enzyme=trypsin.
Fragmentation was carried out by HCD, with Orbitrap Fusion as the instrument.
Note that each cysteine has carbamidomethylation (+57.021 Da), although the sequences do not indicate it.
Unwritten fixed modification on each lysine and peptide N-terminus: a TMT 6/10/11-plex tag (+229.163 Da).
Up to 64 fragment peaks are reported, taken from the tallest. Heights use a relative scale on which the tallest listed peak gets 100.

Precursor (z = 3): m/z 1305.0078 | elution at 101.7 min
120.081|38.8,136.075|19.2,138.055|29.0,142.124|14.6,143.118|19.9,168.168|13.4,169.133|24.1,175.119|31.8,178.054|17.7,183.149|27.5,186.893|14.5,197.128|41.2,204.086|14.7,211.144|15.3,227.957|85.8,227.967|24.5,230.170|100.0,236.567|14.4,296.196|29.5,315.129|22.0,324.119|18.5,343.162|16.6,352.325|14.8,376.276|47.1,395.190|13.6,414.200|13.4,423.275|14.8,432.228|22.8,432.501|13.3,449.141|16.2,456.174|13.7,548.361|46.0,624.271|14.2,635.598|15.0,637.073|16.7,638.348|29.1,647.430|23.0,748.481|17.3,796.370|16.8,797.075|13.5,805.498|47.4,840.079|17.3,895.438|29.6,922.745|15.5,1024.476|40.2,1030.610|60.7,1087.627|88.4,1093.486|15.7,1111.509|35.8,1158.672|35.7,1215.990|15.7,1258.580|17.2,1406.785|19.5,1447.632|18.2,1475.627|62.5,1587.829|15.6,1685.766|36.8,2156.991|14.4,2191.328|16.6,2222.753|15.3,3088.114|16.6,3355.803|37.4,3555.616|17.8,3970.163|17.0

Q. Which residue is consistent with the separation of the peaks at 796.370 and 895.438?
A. Delta = 99.068; match: valine (V) (residue mass 99.068).

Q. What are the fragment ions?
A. {"tag ion": 230.170, "y10+": 1087.627, "b11+": 1475.627, "y9+": 1030.610, "y6+": 805.498, "y1+": 376.276, "y3+": 548.361, "int PV": 197.128, "b7+": 1024.476, "imm F": 120.081, "b13+": 1685.766, "b8+": 1111.509, "y11+": 1158.672, "b6+": 895.438, "int PVV": 296.196, "int PVVVNE": 638.348, "int PL-CO": 183.149, "int PV-CO": 169.133, "y4+": 647.430, "b2+": 432.228, "int NEA": 315.129, "y13+": 1406.785, "imm Y": 136.075, "a11+": 1447.632, "y5+": 748.481, "b9+": 1258.580, "b5+": 796.370, "int VNE": 343.162, "int PL": 211.144, "int VNEA": 414.200}

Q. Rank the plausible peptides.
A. SDYNSVESFGCPLPVVVNEALTFAGPGAGTVTAK [0.99]